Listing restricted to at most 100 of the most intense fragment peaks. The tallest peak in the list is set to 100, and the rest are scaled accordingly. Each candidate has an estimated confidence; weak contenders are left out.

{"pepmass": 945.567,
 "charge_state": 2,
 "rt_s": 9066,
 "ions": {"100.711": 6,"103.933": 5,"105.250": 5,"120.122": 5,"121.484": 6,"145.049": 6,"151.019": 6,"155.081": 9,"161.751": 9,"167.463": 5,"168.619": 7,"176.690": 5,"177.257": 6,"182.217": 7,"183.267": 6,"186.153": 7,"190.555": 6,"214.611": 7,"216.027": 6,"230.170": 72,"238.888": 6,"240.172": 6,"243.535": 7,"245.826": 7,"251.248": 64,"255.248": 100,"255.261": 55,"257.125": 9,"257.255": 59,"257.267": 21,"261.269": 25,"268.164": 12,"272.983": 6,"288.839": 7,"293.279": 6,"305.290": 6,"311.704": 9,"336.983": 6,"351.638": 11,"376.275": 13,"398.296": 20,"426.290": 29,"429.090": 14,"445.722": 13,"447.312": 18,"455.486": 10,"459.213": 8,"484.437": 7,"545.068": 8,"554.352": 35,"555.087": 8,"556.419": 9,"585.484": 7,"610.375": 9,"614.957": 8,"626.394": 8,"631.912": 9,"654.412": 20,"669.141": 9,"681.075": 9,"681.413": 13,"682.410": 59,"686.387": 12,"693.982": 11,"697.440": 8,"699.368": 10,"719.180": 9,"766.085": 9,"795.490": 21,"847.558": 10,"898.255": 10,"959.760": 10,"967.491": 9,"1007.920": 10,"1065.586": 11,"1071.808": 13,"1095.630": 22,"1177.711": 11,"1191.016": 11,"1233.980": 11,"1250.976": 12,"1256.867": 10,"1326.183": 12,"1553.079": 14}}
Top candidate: (tmt)-PVQQLPGLFAYAK(tmt)
Assignment confidence: near certain
Modifications: a TMT 6/10/11-plex tag on the N-terminus and a TMT 6/10/11-plex tag on K13; Formula: C85[13C]8H146N18[15N]2O21; Calculated monoisotopic mass: 1889.1181 Da; Explained intensity: 27%; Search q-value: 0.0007; Neutral mass: 1889.119 Da; Stretches of unproven order: P1-V2, P6-F9
Peak identities:
230.17	cleaved tag
376.28	y1
398.30	a2
426.29	b2
447.31	y2
554.35	b3
610.38	y3
654.41	a4
681.41	y4
682.41	b4
795.49	b5
1095.63	y8

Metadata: Organism(s): Cyprinodon variegatus. Conditions of this sample: run type: fraction series; material: liver; sex: male; TMT mix: 5 ethinyl estradiol 100 ng/L pools and 5 solvent control (DMSO) pools; time: 7 days exposure. Digestion was done with trypsin. Recorded on LTQ Orbitrap Elite.